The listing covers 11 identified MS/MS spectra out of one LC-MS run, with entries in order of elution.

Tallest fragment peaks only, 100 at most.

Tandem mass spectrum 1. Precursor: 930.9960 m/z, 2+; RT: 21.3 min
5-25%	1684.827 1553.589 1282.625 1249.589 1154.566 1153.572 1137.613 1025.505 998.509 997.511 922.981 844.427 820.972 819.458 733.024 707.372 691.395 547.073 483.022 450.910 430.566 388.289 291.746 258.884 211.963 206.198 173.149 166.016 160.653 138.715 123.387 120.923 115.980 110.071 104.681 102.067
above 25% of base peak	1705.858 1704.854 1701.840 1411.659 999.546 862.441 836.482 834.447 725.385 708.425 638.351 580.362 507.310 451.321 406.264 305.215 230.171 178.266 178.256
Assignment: [TMTpro]-TTMSHYQQEK[TMTpro], confident, 99%
Mass error: +4.2 ppm | Protein match: Myomesin-1 (Myom1, Q62234) | Position in protein: 24-33
Fragment matches: 451.321: y1 | 580.362: y2 | 708.425: y3 | 836.482: y4 | 999.546: y5 | 406.264: b1 | 507.310: b2 | 638.351: b3 | 725.385: b4 | 862.441: b5 | 1025.505: b6 | 1153.572: b7 | 691.395: y3-NH3 | 819.458: y4-NH3 | 707.372: b4-H2O | 844.427: b5-H2O | 834.447: a5 | 997.511: a6 | 110.071: H immonium | 305.215: cleaved tag | 998.509: a6 iso1 | 1154.566: b7 iso1

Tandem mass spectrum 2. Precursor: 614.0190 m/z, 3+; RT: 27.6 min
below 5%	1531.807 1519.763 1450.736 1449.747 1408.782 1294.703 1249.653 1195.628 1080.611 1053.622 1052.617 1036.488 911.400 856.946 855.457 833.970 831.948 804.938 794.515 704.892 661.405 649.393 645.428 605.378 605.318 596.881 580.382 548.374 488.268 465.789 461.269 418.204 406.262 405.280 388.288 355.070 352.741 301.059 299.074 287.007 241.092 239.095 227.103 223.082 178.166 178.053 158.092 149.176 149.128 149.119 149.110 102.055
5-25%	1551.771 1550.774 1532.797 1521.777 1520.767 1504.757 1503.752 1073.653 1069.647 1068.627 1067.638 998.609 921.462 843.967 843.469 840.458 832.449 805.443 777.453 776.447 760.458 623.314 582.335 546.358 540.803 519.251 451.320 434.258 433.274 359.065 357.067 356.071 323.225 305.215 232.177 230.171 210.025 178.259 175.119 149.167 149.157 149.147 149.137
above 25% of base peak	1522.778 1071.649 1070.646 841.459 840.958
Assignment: [TMTpro]-QLVDK[TMTpro]ETNER, probable, 90%
Mass error: +0.2 ppm | Protein match: Desmoplakin (Dsp, E9Q557) | Position in protein: 1500-1509
Fragment matches: 175.119: y1 | 418.204: y3 | 519.251: y4 | 1080.611: y6 | 540.803: y6²⁺ | 1195.628: y7 | 1294.703: y8 | 433.274: b1 | 546.358: b2 | 645.428: b3 | 760.458: b4 | 596.881: b5²⁺ | 661.405: b6²⁺ | 158.092: y1-NH3 | 405.280: a1 | 102.055: E immonium | 305.215: cleaved tag

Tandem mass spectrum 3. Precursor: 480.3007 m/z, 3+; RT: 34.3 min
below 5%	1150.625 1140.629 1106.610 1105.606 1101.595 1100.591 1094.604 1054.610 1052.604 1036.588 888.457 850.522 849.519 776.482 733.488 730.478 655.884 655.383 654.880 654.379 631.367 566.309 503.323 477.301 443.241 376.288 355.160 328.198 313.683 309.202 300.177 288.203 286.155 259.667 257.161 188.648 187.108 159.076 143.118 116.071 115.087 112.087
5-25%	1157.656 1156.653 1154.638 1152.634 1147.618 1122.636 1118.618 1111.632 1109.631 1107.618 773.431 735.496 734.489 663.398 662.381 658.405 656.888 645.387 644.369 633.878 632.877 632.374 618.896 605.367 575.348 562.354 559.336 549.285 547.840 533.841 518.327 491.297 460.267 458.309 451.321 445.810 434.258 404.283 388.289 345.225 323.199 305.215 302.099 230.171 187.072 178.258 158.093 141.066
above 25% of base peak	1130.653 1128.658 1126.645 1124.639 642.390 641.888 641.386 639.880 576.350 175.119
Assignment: [TMTpro]-EDK[TMTpro]LGIR, confident, 99%
Mass error: +0.1 ppm
Fragment matches: 175.119: y1 | 288.203: y2 | 345.225: y3 | 458.309: y4 | 445.810: y5²⁺ | 503.323: y6²⁺ | 434.258: b1 | 549.285: b2 | 491.297: b3²⁺ | 547.840: b4²⁺ | 576.350: b5²⁺ | 158.093: y1-NH3 | 328.198: y3-NH3 | 112.087: R-NH3 immonium | 305.215: cleaved tag

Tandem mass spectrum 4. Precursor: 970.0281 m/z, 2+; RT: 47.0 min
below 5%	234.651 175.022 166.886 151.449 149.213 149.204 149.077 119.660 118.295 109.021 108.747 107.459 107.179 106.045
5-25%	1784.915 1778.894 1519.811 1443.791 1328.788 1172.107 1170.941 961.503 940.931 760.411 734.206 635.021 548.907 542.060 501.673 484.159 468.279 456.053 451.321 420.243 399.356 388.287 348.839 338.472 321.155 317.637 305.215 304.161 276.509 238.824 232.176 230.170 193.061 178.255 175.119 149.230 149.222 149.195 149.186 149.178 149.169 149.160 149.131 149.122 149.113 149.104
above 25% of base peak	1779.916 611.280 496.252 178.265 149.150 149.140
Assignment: [TMTpro]-DITK[TMTpro]FDDGTYR, probable, 90%
Mass error: +3.7 ppm | Protein match: Titin (Ttn, A2ASS6) | Position in protein: 33419-33429
Fragment matches: 175.119: y1 | 496.252: y4 | 611.280: y5 | 1519.811: y10 | 760.411: y10²⁺ | 420.243: b1 | 1328.788: b6 | 1443.791: b7 | 321.155: y2-NH3 | 961.503: parent-NH3²⁺ | 305.215: cleaved tag

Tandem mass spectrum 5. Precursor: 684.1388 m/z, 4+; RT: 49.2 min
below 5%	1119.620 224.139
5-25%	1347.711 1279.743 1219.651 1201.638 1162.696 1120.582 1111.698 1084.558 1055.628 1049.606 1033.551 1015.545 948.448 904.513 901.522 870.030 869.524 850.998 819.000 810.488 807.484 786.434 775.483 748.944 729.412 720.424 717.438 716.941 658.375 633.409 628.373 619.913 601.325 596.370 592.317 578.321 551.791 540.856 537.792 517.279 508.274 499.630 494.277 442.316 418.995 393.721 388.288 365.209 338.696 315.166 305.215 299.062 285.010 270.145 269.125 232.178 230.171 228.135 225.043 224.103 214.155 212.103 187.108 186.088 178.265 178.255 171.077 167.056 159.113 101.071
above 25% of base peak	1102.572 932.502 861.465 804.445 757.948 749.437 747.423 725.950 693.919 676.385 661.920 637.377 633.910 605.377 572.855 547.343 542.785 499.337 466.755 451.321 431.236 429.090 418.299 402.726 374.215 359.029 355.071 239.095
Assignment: [TMTpro]-LEEAGGATSVQIEM[Oxidation]NK[TMTpro]K[TMTpro], confident, 99%
Mass error: +2.2 ppm
Fragment matches: 451.321: y1 | 442.316: y2²⁺ | 499.337: y3²⁺ | 572.855: y4²⁺ | 637.377: y5²⁺ | 693.919: y6²⁺ | 757.948: y7²⁺ | 807.484: y8²⁺ | 850.998: y9²⁺ | 901.522: y10²⁺ | 418.299: b1 | 547.343: b2 | 676.385: b3 | 747.423: b4 | 804.445: b5 | 861.465: b6 | 932.502: b7 | 1033.551: b8 | 1120.582: b9 | 1219.651: b10 | 1347.711: b11 | 540.856: y4-CH4SO²⁺ | 605.377: y5-CH4SO²⁺ | 628.373: y5-H2O²⁺ | 661.920: y6-CH4SO²⁺ | 725.950: y7-CH4SO²⁺ | 748.944: y7-H2O²⁺ | 749.437: y7-NH3²⁺ | 775.483: y8-CH4SO²⁺ | 819.000: y9-CH4SO²⁺ | 869.524: y10-CH4SO²⁺ | 658.375: b3-H2O | 729.412: b4-H2O | 786.434: b5-H2O | 1015.545: b8-H2O | 1102.572: b9-H2O | 1201.638: b10-H2O | 904.513: a7 | 159.113: int(SV-CO) | 186.088: int(AGG) | 187.108: int(SV) | 228.135: int(VQ) | 315.166: int(SVQ) | 101.071: Q immonium | 305.215: cleaved tag | 870.030: y10-CH4SO²⁺ iso1

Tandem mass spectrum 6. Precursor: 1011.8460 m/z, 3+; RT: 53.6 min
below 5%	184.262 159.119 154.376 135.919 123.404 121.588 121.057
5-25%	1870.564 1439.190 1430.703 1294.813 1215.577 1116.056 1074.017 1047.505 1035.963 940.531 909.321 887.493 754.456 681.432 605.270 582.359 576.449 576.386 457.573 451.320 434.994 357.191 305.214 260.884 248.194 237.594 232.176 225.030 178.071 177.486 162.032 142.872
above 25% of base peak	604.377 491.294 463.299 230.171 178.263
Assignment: [TMTpro]-WLPGEPSHENNRQEDC[Carbamidomethyl]VVMK[TMTpro], probable, 90%
Mass error: +2.2 ppm | Protein match: Macrophage mannose receptor 1 (Mrc1, Q61830) | Position in protein: 448-467
Fragment matches: 451.320: y1 | 582.359: y2 | 681.432: y3 | 940.531: y5 | 1074.017: y15²⁺ | 1215.577: y18²⁺ | 491.294: b1 | 604.377: b2 | 887.493: b5 | 1047.505: b15²⁺ | 463.299: a1 | 576.386: a2 | 605.270: int(PGEPSH) | 305.214: cleaved tag

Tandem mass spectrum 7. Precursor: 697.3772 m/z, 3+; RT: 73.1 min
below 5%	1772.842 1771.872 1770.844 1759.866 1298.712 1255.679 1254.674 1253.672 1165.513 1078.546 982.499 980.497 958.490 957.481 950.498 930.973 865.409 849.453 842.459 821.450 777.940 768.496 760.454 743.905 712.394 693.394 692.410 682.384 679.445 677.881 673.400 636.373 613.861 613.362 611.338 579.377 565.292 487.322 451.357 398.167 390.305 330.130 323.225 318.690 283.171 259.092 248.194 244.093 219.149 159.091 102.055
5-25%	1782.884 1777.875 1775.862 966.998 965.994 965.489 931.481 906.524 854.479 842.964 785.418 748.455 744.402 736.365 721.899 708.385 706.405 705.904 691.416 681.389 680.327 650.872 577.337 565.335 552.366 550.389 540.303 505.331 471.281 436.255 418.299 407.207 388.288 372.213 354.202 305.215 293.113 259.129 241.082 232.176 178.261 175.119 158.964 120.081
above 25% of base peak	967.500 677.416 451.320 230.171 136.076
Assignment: [TMTpro]-MEDIK[TMTpro]ESIETMR, probable, 90%
Mass error: +2.5 ppm | Protein match: Transmembrane emp24 domain-containing protein 1 (Tmed1, Q3V009) | Position in protein: 151-162
Fragment matches: 175.119: y1 | 407.207: y3 | 736.365: y6 | 865.409: y7 | 705.904: y9²⁺ | 436.255: b1 | 565.292: b2 | 680.327: b3 | 613.362: b5²⁺ | 677.881: b6²⁺ | 777.940: b8²⁺ | 842.459: b9²⁺ | 712.394: b7-H2O²⁺ | 102.055: E immonium | 305.215: cleaved tag | 613.861: b5²⁺ iso1 | 706.405: y9²⁺ iso1

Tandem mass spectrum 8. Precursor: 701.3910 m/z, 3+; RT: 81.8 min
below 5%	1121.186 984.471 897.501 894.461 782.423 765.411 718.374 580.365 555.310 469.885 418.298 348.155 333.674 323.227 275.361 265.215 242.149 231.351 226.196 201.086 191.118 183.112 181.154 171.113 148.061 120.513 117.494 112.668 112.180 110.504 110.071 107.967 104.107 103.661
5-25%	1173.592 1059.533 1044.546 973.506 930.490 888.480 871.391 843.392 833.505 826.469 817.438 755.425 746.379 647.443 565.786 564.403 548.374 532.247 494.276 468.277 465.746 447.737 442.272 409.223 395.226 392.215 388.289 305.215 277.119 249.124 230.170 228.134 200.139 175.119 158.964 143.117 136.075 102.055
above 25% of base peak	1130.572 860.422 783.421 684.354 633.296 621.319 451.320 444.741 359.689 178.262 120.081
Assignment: [TMTpro]-SNDPVAVAFADM[Oxidation]LK[TMTpro], confident, 99%
Mass error: +6.5 ppm | Protein match: Tropomodulin-3 (Tmod3, Q9JHJ0) | Position in protein: 239-252
Fragment matches: 451.320: y1 | 564.403: y2 | 826.469: y4 | 897.501: y5 | 621.319: b3 | 718.374: b4 | 817.438: b5 | 888.480: b6 | 647.443: y3-CH4SO | 833.505: y5-CH4SO | 242.149: int(AVA) | 120.081: F immonium | 305.215: cleaved tag
Further peaks fit a co-eluting peptide: [TMTpro]-YSEVFEAINITNNER (3+), giving 175.119: y1 | 532.247: y4 | 555.310: b2 | 633.296: y5 | 684.354: b3 | 746.379: y6 | 783.421: b4 | 860.422: y7 | 930.490: b5 | 973.506: y8 | 1044.546: y9 | 1059.533: b6 | 1130.572: b7 | 1173.592: y10

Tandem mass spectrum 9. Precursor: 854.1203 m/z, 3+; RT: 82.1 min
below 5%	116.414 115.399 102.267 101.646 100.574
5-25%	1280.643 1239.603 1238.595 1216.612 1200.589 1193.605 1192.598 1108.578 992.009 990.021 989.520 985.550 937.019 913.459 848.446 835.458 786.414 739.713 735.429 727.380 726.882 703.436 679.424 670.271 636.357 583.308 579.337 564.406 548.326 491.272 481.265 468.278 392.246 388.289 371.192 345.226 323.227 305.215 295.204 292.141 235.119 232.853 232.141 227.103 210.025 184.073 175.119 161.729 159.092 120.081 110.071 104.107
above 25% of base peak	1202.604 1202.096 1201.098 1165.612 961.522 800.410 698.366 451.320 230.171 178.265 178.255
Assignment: [TMTpro]-YDRLEIWDGFPEVGPHIGR, probable, 90%
Mass error: +7.6 ppm | Protein match: Neuropilin-1 (Nrp1, P97333) | Position in protein: 208-226
Fragment matches: 175.119: y1 | 232.141: y2 | 345.226: y3 | 579.337: y5 | 636.357: y6 | 735.429: y7 | 961.522: y9 | 481.265: y9²⁺ | 1165.612: y11 | 1280.643: y12 | 989.520: y17²⁺ | 468.278: b1 | 583.308: b2 | 491.272: b5²⁺ | 698.366: b8²⁺ | 726.882: b9²⁺ | 800.410: b10²⁺ | 913.459: b12²⁺ | 1193.605: b18²⁺ | 835.458: b4-NH3 | 848.446: parent-NH3³⁺ | 227.103: int(PE) | 235.119: int(PH) | 292.141: int(GPH) | 110.071: H immonium | 120.081: F immonium | 159.092: W immonium | 305.215: cleaved tag | 727.380: b9²⁺ iso1 | 990.021: y17²⁺ iso1

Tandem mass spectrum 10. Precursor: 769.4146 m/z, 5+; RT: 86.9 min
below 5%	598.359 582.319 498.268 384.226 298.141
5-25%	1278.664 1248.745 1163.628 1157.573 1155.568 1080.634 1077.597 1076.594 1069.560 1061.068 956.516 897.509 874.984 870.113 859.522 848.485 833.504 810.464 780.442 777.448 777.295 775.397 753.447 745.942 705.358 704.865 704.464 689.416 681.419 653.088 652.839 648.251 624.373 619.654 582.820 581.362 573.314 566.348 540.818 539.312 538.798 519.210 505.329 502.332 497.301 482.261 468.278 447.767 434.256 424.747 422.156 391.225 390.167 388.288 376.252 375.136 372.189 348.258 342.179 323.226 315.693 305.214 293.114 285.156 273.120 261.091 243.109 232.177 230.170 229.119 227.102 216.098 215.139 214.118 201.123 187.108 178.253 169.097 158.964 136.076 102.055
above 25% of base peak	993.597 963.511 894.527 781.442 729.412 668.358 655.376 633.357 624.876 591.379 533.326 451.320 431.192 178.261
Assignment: [TMTpro]-YAELLVSQGVVNQPEYEEEISK[TMTpro]YDK[TMTpro], confident, 99%
Mass error: -2.1 ppm | Protein match: 2-oxoglutarate dehydrogenase complex component E1 (Ogdh, Q60597) | Position in protein: 540-564
Fragment matches: 451.320: y1 | 566.348: y2 | 729.412: y3 | 581.362: y4²⁺ | 1248.745: y5 | 624.876: y5²⁺ | 681.419: y6²⁺ | 745.942: y7²⁺ | 810.464: y8²⁺ | 874.984: y9²⁺ | 956.516: y10²⁺ | 1069.560: y12²⁺ | 468.278: b1 | 539.312: b2 | 668.358: b3 | 781.442: b4 | 894.527: b5 | 993.597: b6 | 1080.634: b7 | 753.447: a4 | 273.120: int(SQG) | 285.156: int(QGV) | 342.179: int(VNQ) | 372.189: int(VSQG) | 384.226: int(QGVV) | 390.167: int(PEY) | 422.156: int(EYE) | 519.210: int(PEYE) | 648.251: int(PEYEE) | 777.295: int(PEYEEE) | 102.055: E immonium | 136.076: Y immonium | 305.214: cleaved tag
Further peaks fit a co-eluting peptide: [TMTpro]-EVPFADLSNMEIGM[Oxidation]K[TMTpro] (3+), giving 533.326: b2 | 598.359: y2 | 655.376: y3 | 777.448: b4 | 848.485: b5 | 897.509: y5 | 963.511: b6 | 1076.594: b7 | 1163.628: b8

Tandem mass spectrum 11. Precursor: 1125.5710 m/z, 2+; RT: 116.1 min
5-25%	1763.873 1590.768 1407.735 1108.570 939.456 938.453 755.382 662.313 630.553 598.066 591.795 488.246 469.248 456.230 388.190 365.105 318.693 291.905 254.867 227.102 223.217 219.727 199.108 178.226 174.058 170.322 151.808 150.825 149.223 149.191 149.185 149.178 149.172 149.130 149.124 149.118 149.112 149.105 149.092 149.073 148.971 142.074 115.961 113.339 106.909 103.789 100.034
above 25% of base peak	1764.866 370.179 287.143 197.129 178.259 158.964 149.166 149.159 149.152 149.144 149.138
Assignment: [Acetyl]-MLTVPEMGLQGLYISSSPER, probable, 90%
Mass error: +9.0 ppm | Protein match: Heat shock 70 kDa protein 12B (Hspa12b, Q9CZJ2) | Position in protein: 1-20
Fragment matches: 488.246: y4 | 662.313: y6 | 938.453: y8 | 1108.570: y10 | 1763.873: y16 | 174.058: b1 | 287.143: b2 | 388.190: b3 | 370.179: b3-H2O | 469.248: b4-H2O | 939.456: y8 iso1

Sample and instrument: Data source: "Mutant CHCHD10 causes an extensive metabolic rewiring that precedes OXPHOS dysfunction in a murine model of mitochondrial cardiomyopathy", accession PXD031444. Origin (species): Mus musculus. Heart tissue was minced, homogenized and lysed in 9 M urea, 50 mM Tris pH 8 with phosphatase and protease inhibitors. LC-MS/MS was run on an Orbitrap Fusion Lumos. Experimental condition: material: heart. Proteins were subjected to digestion with trypsin. Precursors were fragmented using HCD; instrument: Orbitrap Fusion Lumos.